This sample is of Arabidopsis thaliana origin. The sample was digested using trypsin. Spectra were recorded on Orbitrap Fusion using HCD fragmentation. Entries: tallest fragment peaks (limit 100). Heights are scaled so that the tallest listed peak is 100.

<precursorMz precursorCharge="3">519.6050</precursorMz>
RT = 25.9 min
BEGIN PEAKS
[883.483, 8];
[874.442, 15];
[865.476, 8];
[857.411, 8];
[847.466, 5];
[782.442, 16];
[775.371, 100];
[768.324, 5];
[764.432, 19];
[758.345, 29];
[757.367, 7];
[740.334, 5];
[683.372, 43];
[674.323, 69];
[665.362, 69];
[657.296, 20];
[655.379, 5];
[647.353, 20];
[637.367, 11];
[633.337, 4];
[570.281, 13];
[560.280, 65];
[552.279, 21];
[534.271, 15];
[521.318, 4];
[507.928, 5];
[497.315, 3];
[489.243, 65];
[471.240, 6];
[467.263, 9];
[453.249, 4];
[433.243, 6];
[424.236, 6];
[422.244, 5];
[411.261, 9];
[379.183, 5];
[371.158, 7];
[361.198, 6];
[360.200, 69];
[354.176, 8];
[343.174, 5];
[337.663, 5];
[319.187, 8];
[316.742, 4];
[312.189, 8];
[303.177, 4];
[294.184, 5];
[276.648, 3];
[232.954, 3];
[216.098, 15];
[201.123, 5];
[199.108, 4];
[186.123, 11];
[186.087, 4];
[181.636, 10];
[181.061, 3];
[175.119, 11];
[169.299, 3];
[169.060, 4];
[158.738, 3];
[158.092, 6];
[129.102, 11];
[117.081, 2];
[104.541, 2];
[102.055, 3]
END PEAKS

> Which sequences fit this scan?
EGGKPTIVTNAEGQR (high, 99%)

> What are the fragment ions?
775.371 [y7], 360.200 [y3], 674.323 [y6], 665.362 [b7-H2O], 560.280 [y5], 489.243 [y4], 683.372 [b7], 758.345 [y7-NH3], 552.279 [b6-H2O], 657.296 [y6-NH3], 764.432 [b8-H2O], 782.442 [b8], 216.098 [a3], 874.442 [y8], 175.119 [y1], 186.123 [internal-GK], 411.261 [internal-PTIV], 865.476 [b9-H2O], 857.411 [y8-NH3], 883.483 [b9], 354.176 [b4-H2O], 757.367 [y7-H2O], 433.243 [b9-H2O^2+], 158.092 [y1-NH3], 655.379 [a7], 201.123 [internal-VT], 337.663 [y6^2+], 343.174 [y3-NH3], 379.183 [y7-H2O^2+], 199.108 [internal-PT], 186.087 [internal-NA], 169.060 [b2-H2O], 303.177 [y2], 102.055 [a1]